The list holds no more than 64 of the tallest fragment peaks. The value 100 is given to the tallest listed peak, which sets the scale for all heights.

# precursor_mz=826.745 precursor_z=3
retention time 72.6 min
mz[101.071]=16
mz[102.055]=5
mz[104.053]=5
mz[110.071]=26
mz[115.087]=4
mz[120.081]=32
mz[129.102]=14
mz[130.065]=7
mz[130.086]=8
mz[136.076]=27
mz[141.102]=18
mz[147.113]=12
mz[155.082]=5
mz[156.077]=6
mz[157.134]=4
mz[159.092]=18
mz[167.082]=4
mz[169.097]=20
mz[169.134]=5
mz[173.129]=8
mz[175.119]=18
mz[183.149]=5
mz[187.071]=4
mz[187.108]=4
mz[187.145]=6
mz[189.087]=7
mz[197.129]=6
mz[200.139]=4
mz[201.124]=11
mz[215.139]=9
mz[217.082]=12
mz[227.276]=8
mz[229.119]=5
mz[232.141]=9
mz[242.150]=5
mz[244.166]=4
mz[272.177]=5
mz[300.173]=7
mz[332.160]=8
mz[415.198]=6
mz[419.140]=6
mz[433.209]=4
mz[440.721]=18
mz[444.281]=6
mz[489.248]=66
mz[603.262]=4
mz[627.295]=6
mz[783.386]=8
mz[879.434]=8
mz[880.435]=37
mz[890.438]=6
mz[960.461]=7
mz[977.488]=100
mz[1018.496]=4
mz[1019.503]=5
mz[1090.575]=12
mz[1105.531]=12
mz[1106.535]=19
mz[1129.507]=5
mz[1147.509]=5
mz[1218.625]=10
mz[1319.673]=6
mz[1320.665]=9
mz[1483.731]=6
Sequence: SESDLAQSLDTLQLPPGVTMGYR
Est. probability: 99%
Modifications: none
Calculated monoisotopic mass: 2477.2108 Da
Assignments: Q immonium = 101.071; E immonium = 102.055; M immonium = 104.053; Y immonium = 136.076; PG internal = 155.082; SL-CO internal = 173.129; y1+ = 175.119; TL-CO internal = 187.145; a2+ = 189.087; TL-H2O internal = 197.129; SL internal = 201.124; TL internal = 215.139; b2+ = 217.082; DL internal = 229.119; LQ internal = 242.150; b4+ = 419.140; y8++ = 440.721; y9++ = 489.248; b6+ = 603.262; y5+ = 627.295; y7+ = 783.386; y8+ = 880.435; y9-NH3+ = 960.461; y9+ = 977.488; y10+ = 1090.575; b11-H2O+ = 1129.507; b11+ = 1147.509; y11+ = 1218.625; b14-H2O+ = 1483.731

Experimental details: The enzyme used for digestion was trypsin. Fragmentation = HCD.